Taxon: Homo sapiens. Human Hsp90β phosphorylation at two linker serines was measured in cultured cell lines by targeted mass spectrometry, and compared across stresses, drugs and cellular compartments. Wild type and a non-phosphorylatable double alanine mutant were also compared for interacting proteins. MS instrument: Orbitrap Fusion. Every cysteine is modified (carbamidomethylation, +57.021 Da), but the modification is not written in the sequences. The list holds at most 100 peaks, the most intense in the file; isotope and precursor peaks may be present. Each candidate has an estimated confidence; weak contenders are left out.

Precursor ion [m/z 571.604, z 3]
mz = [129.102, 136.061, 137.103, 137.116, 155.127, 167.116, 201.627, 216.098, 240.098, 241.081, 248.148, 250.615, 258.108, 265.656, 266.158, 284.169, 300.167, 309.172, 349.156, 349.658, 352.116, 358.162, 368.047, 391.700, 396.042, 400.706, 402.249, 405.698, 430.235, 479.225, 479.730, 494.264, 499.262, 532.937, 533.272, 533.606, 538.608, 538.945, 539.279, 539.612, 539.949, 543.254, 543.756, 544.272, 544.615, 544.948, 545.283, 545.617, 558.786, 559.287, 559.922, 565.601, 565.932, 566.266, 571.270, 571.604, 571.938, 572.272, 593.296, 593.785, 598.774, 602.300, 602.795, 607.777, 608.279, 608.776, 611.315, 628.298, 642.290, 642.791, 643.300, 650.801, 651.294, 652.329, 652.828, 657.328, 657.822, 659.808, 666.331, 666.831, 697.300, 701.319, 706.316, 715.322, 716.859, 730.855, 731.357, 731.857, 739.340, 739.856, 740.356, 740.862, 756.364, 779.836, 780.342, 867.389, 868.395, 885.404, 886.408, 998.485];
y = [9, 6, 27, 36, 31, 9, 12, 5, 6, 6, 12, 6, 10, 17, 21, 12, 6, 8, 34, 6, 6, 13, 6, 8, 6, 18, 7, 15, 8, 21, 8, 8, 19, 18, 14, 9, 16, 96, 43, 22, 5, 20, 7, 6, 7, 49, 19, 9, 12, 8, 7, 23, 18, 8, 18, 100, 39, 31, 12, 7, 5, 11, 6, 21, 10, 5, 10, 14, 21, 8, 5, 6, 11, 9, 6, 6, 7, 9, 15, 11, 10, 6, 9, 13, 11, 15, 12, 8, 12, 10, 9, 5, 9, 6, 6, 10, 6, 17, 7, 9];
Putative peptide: R(+10)R(+10)S(ph)QSIEQESQEK(+8)
Probability correct: 98%
Modified residues: a heavy SILAC label on R1, a heavy SILAC label on R2, phosphorylation on S3 and a heavy SILAC label on K13 | Molecular formula: C45[13C]18H110N13[15N]10O29P | Calculated mass: 1711.7885 Da | Explained intensity: 72% | Bond coverage: 10 of 12 | Taxon: Homo sapiens | Precursor neutral mass: 1711.790 Da | Residues the ladder does not order: Q4-S5
Annotation: 137.116 [y1-H2O+]; 155.127 [y1+]; 167.116 [b2++]; 201.627 [b3-H3PO4++]; 216.098 [QS internal]; 240.098 [EQ-H2O internal]; 250.615 [b3++]; 258.108 [EQ internal]; 265.656 [b4-H3PO4++]; 266.158 [y2-H2O+]; 284.169 [y2+]; 309.172 [b5-H3PO4++]; 349.156 [b5-H2O++]; 349.658 [b5-H2O++ M+1]; 358.162 [b5++]; 402.249 [b3-H3PO4+]; 405.698 [b6-H2O++]; 430.235 [b7-H3PO4++]; 479.225 [b7++]; 479.730 [b7++ M+1]; 494.264 [b8-H3PO4++]; 499.262 [y4+]; 538.945 [p-H3PO4+++]; 539.279 [p-H3PO4+++ M+1]; 539.612 [p-H3PO4+++ M+2]; 539.949 [p-H3PO4+++ M+3]; 543.254 [b8++]; 543.756 [b8++ M+1]; 558.786 [b9-H3PO4++]; 559.287 [b9-H3PO4++ M+1]; 565.601 [p-H2O+++]; 565.932 [p-H2O+++ M+1]; 566.266 [p-H2O+++ M+2]; 571.604 [p+++]; 571.938 [p+++ M+1]; 572.272 [p+++ M+2]; 598.774 [b9-H2O++]; 602.300 [b10-H3PO4++]; 602.795 [b10-H3PO4++ M+1]; 607.777 [b9++]; 608.279 [b9++ M+1]; 608.776 [b9++ M+2]; 642.290 [b10-H2O++]; 642.791 [b10-H2O++ M+1]; 643.300 [b10-H2O++ M+2]; 651.294 [b10++]; 666.331 [b11-H3PO4++]; 666.831 [b11-H3PO4++ M+1]; 697.300 [b5-H2O+]; 706.316 [b11-H2O++]; 715.322 [b5+]; 730.855 [b12-H3PO4++]; 731.357 [b12-H3PO4++ M+1]; 731.857 [b12-H3PO4++ M+2]; 739.340 [y6-NH3+]; 740.356 [y6-NH3+ M+1]; 756.364 [y6+]; 779.836 [b12++]; 780.342 [b12++ M+1]; 867.389 [y7-H2O+]; 868.395 [y7-H2O+ M+1]; 885.404 [y7+]; 886.408 [y7+ M+1]; 998.485 [y8+]